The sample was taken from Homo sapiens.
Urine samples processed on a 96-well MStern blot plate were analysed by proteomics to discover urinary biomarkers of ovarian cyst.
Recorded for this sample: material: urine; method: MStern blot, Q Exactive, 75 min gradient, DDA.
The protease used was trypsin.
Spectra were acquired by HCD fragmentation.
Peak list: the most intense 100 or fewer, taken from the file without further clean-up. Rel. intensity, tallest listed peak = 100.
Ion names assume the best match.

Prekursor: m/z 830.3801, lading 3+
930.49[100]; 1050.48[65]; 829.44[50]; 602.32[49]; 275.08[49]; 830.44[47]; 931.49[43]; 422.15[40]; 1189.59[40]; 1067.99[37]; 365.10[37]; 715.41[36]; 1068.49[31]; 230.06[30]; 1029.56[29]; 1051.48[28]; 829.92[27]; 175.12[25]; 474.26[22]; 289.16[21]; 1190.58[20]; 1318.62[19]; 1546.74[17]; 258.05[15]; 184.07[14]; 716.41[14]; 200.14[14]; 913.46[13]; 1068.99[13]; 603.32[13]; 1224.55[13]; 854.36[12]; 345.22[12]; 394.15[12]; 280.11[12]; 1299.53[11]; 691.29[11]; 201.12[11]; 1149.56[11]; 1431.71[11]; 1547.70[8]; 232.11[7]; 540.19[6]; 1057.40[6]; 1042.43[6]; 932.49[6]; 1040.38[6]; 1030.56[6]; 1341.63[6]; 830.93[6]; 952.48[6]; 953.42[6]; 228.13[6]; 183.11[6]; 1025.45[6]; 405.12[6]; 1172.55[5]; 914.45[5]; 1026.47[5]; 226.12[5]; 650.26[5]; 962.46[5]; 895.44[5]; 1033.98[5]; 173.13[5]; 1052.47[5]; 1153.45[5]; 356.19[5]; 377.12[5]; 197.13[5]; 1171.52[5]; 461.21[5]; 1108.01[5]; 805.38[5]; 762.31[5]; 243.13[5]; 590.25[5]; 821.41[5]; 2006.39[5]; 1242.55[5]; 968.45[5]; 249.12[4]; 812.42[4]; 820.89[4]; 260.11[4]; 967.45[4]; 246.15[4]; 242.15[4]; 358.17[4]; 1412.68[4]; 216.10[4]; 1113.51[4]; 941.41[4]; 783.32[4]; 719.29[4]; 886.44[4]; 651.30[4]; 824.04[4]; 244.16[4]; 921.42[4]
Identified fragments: 175.12 [y1 +R] | 246.15 [y2 +A] | 345.22 [y3 +V] | 474.26 [y4 +E] | 602.32 [y5 +Q] | 715.41 [y6 +L] | 930.49 [y8 +TN] | 1029.56 [y9 +V] | 1189.59 [y10 +C[Carbamidomethyl]] | 1318.62 [y11 +E] | 1431.71 [y12 +L] | 1546.74 [y13 +D] | 1033.98 [y17^2] | 275.08 [b2 +C[Carbamidomethyl]N] | 422.15 [b3 +F] | 1057.40 [b8] | 1299.53 [b10 +LE] | 650.26 [b10^2] | 812.42 [y7-17] | 913.46 [y8-17] | 1172.55 [y10-17] | 651.30 [y11-17^2] | 886.44 [y15-17^2] | 258.05 [b2-17] | 405.12 [b3-17] | 1040.38 [b8-17] | 1153.45 [b9-17] | 394.15 [a3] | 824.04 [precursor-18^3] | 173.13 [internal-VT-28] | 183.11 [internal-VT-18] | 200.14 [internal-NL-28] | 201.12 [internal-VT] | 216.10 [internal-TN] | 228.13 [internal-NL] | 232.11 [internal-C[Carbamidomethyl]V-28] | 242.15 [internal-LQ] | 243.13 [internal-LE] | 260.11 [internal-C[Carbamidomethyl]V] | 356.19 [internal-NLQ] | 358.17 [internal-DNK] | 603.32 [y5 13C] | 931.49 [y8 13C] | 932.49 [y8 13C2] | 1030.56 [y9 13C]
First choice: C[Carbamidomethyl]NFYDNKDLEC[Carbamidomethyl]VTNLQEVAR at M+1
Match confidence: 0.90
Mods: carbamidomethylation on C1 and carbamidomethylation on C11
Share of listed intensity explained: 51%
Backbone bonds with an ion: 14 of 19
Protein match: Lysosomal protective protein (CTSA, P10619)
Position in protein: 246-265
Protein's organism: Homo sapiens
Measured neutral mass: 2488.118 Da (M+1 peak)
Order not fixed by the main ion series: C1-N2, Y4-K7, T13-N14